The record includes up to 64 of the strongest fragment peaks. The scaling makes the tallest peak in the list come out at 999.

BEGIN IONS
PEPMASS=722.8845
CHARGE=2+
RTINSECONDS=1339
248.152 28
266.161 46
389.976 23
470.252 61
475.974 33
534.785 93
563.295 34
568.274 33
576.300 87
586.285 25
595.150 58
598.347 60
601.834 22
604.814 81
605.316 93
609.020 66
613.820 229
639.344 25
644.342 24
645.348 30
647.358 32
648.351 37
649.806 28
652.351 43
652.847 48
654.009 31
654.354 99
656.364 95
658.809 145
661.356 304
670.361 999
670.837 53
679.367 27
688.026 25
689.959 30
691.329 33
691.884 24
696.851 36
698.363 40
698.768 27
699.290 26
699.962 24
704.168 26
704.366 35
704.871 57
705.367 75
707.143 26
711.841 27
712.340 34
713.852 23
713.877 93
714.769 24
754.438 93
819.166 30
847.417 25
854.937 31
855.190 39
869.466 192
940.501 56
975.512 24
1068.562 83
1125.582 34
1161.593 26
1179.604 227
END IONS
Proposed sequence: HKGFKGVDAQGTLS (prob. 99%)
Formula: C63H101N19O20
Mass error: +5.1 ppm
Intensity explained: 67%
Cleavages seen: 11 of 13
Source protein: Myelin basic protein (MBP, P02686)
Location: 272-285
Organism: Homo sapiens
Measured neutral mass: 1443.754 Da
Residues whose order the peaks leave open: G3-F4, G6-V7
Labelled peaks:
576.30,y(6)
691.33,y(7)
847.42,y(9)
975.51,y(10)
1179.60,y(12)
654.35,y(13)++
266.16,b(2)
470.25,b(4)
598.35,b(5)
754.44,b(7)
869.47,b(8)
940.50,b(9)
1068.56,b(10)
534.79,b(10)++
1125.58,b(11)
563.30,b(11)++
613.82,b(12)++
670.36,b(13)++
1161.59,y(12)-H2O
645.35,y(13)-H2O++
248.15,b(2)-H2O
604.81,b(12)-H2O++
661.36,b(13)-H2O++
713.88,precursor-H2O++
605.32,b(12)-H2O++ isotope

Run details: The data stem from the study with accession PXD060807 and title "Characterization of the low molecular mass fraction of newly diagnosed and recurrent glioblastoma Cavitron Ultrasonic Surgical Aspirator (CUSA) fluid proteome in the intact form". The sample is from Homo sapiens. Sample details: material: CUSA fluid from 5-ALA positive periphery; clinical group: recurrent glioblastoma; extract: <10 kDa filtrate, intact peptides (FASP); pooling: pooled across patients. Keep in mind that nobody digested this sample with a protease before measuring it. Run on LTQ Orbitrap Elite.